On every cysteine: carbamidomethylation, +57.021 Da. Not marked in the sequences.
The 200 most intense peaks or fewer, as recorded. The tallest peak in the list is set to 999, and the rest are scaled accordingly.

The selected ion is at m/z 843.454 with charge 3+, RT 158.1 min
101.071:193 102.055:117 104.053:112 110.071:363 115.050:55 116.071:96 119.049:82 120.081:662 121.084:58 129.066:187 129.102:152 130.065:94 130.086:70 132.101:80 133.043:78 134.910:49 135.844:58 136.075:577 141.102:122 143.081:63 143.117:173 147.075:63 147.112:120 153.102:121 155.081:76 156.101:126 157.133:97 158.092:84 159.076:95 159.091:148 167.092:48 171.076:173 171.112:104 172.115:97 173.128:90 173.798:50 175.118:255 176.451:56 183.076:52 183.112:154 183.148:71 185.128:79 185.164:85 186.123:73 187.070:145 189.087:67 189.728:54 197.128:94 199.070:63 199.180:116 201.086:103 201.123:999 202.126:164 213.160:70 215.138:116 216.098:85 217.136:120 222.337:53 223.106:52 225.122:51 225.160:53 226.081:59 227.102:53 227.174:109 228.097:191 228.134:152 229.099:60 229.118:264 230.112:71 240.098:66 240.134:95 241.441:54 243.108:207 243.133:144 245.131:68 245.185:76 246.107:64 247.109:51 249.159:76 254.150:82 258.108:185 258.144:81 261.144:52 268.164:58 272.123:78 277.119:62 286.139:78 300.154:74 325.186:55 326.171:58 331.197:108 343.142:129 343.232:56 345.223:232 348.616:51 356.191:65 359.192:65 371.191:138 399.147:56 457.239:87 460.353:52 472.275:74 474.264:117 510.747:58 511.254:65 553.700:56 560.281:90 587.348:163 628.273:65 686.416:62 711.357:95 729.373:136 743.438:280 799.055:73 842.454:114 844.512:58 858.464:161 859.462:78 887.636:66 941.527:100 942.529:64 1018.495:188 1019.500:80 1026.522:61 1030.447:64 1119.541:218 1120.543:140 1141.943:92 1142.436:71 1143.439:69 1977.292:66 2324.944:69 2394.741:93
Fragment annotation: y1 +R = 175.118; y3 +GI = 345.223; y4 +E = 474.264; y5 +L = 587.348; y6 +V = 686.416; y7 +G = 743.438; y8 +N(+0.98) = 858.464; y9 +C = 1018.495; y10 +T = 1119.541; b2 +TS = 189.087; b3 +G = 246.107; b4 +L = 359.192; b5 +L = 472.275; b8 +DAA = 729.373; b10 +LV = 941.527; y1-17 = 158.092; y4-17 = 457.239; b2-18 = 171.076; b3-18 = 228.097; a4 = 331.197; internal SGL-18 = 240.134; internal DAA = 258.108; internal SGL = 258.144; internal N(+0.98)GV = 272.123; internal LDA = 300.154; internal LNQ = 356.191; internal LDAA = 371.191; Imm-Q = 101.071; Imm-E = 102.055; Imm-C(cam) = 133.043; b3-18 M+1 = 229.099; y8 M+1 = 859.462; b10 M+1 = 942.529; y9 M+1 = 1019.500; y10 M+1 = 1120.543
Hits:
1. TSGLLDAALVLNQLTCN(+0.98)GVLEGIR (99%)
Mods: deamidation on N17; Theoretical neutral mass: 2527.3316 Da; Share of listed intensity explained: 29%; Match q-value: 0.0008; Taxon: Brugia malayi; Precursor neutral mass: 2527.340 Da

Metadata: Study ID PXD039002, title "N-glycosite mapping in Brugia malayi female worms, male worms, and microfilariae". The analysed material came from Brugia malayi. Digestion enzyme: trypsin. Acquisition details: instrument Q Exactive, fragmentation HCD.